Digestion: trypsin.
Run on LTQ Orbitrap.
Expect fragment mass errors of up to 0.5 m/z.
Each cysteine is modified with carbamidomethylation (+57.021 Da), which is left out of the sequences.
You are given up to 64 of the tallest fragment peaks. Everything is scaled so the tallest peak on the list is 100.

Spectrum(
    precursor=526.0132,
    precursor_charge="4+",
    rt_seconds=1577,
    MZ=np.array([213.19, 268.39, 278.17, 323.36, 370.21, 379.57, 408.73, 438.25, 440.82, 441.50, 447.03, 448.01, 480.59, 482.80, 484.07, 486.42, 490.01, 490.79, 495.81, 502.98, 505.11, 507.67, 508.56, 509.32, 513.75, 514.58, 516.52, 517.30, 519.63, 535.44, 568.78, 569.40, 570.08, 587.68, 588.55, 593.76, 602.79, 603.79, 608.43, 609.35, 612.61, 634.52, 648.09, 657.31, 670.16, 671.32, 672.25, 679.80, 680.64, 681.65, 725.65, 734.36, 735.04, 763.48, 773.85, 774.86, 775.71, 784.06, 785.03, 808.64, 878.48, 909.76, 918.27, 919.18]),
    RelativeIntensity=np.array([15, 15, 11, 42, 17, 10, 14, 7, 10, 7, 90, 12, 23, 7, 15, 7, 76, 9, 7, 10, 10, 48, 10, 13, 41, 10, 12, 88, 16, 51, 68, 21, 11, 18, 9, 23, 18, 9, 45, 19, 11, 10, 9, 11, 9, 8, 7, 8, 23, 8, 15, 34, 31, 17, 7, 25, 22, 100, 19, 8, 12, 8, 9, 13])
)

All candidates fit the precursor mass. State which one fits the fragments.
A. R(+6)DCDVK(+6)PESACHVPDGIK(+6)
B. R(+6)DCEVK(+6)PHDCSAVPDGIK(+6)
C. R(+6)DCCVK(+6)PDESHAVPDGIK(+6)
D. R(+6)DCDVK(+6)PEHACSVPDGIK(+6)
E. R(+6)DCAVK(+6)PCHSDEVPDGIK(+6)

E, namely R(+6)DCAVK(+6)PCHSDEVPDGIK(+6).

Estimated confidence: near certain, 99%
Labelled peaks: 323.36 y3; 535.44 y5; 268.39 y5++; 634.52 y6; 763.48 y7; 878.48 y8; 680.64 y12++; 278.17 b2; 509.32 b4; 608.43 b5; 568.78 b9++; 612.61 b10++; 670.16 b11++; 447.03 b11+++; 734.36 b12++; 490.01 b12+++; 784.06 b13++; 909.76 b16-H2O++; 609.35 b5 M+1